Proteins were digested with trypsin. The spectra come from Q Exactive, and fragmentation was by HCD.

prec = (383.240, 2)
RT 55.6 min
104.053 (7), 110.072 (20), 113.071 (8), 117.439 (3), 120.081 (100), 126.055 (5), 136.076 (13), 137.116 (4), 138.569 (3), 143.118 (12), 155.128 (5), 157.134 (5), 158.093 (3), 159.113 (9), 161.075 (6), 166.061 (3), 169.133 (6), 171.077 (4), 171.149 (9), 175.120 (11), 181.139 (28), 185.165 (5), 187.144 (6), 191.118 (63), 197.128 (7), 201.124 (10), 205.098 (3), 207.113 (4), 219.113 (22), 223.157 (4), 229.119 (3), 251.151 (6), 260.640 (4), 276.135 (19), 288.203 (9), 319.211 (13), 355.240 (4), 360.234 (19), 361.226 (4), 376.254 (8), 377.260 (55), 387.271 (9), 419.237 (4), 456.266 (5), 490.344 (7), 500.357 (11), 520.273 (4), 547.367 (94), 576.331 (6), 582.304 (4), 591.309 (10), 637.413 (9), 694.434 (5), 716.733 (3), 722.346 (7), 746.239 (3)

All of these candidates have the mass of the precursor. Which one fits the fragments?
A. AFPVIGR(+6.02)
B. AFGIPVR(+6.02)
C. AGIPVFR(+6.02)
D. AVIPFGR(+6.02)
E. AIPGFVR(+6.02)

Final answer: B, AFGIPVR(+6.02). The counts of b and y ions that match are 4 for A, 7 for B, 4 for C, 2 for D and 2 for E.

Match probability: 99%
Marked peaks:
- 120.081: immonium F
- 169.133: PV-CO internal
- 181.139: y1
- 191.118: a2
- 197.128: PV internal
- 205.098: FG internal
- 219.113: b2
- 276.135: b3
- 360.234: y3-NH3
- 377.260: y3
- 490.344: y4
- 547.367: y5
- 694.434: y6